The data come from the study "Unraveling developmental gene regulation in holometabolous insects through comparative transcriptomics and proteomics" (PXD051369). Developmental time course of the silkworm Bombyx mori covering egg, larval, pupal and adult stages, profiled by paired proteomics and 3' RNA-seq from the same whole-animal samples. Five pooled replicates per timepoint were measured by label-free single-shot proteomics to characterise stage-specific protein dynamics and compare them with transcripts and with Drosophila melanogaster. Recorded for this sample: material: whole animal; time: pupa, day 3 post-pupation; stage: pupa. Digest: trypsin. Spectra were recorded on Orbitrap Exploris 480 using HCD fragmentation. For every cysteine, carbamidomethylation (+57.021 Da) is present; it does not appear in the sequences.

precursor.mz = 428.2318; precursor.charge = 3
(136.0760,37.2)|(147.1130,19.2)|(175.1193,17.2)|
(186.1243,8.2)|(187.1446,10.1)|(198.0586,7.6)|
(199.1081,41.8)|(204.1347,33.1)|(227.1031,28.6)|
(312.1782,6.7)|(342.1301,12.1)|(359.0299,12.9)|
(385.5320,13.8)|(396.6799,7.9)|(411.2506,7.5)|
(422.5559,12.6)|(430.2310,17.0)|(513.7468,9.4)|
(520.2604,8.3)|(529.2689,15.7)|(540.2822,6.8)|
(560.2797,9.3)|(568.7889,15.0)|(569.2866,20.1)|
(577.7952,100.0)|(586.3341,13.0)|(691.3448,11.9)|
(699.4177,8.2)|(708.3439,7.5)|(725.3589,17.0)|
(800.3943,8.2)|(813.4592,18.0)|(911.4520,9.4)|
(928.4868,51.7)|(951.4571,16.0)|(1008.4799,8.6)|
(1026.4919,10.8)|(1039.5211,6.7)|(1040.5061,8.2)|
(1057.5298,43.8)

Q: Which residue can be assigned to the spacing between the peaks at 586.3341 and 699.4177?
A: For a gap of 113.0836, the match is leucine or isoleucine (L/I), with residue mass 113.0841.

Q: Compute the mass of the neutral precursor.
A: 1281.674 Da, which is the difference m/z − 1.00728 multiplied by 3.

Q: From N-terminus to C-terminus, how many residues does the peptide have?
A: It contains 11 residues.

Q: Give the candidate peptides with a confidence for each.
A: KPEDNLRPEGK [0.99]

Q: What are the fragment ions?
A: {"147.1130": "y1", "186.1243": "y2-H2O", "204.1347": "y2", "227.1031": "b4-NH3++", "342.1301": "int. PED", "385.5320": "y10+++", "422.5559": "parent-NH3+++", "430.2310": "y4", "520.2604": "y9-H2O++", "529.2689": "y9++", "540.2822": "b9++", "560.2797": "b10-NH3++", "568.7889": "b10++", "569.2866": "y10-NH3++", "577.7952": "y10++", "586.3341": "y5", "699.4177": "y6", "725.3589": "int. PEDNLR", "813.4592": "y7", "911.4520": "y8-NH3", "928.4868": "y8", "1039.5211": "y9-H2O", "1040.5061": "y9-NH3", "1057.5298": "y9"}